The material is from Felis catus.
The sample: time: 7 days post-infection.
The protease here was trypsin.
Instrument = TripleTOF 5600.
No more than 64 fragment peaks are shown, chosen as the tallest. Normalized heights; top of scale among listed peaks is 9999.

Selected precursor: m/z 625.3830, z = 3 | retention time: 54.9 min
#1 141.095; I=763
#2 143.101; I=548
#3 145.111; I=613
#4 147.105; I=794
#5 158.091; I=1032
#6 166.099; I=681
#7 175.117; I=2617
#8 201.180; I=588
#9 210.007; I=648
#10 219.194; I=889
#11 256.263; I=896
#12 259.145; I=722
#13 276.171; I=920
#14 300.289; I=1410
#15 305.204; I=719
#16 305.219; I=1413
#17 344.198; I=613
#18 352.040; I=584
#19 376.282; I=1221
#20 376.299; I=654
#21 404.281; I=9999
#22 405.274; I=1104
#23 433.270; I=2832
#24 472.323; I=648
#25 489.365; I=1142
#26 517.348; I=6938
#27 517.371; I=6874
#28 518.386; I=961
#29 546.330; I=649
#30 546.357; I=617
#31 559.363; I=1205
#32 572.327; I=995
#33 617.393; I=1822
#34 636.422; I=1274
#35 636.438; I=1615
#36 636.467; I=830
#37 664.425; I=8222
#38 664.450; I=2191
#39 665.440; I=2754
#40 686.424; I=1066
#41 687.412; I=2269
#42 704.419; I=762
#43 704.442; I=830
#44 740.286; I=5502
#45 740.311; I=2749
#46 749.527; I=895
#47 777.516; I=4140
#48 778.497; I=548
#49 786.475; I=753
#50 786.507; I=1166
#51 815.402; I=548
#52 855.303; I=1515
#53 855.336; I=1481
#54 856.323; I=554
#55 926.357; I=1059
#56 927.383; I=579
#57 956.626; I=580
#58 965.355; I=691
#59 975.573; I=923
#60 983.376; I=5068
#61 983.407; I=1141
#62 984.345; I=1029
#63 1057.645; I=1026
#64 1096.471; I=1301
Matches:
1) [iTRAQ8plex]-QIASLTGLVQSALLR [99%]
Modified residues: an iTRAQ 8-plex tag on the N-terminus; Error: -1.7 ppm; Bond coverage: 11 of 14; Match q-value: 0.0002; From protein: SRC kinase signaling inhibitor 1 (SRCIN1, A0ABI7YIY5); Species: Felis catus; Neutral mass: 1873.127 Da; Residues whose order the peaks leave open: T6-G7, A12-L14
Peak assignments:
158.091	y_1-NH3
175.117	y_1
405.274	a_1
433.270	b_1
472.323	y_4
546.357	b_2
559.363	y_5
617.393	b_3
686.424	b_4-H2O
687.412	y_6
704.419	b_4
786.475	y_7
975.573	b_7
1057.645	y_10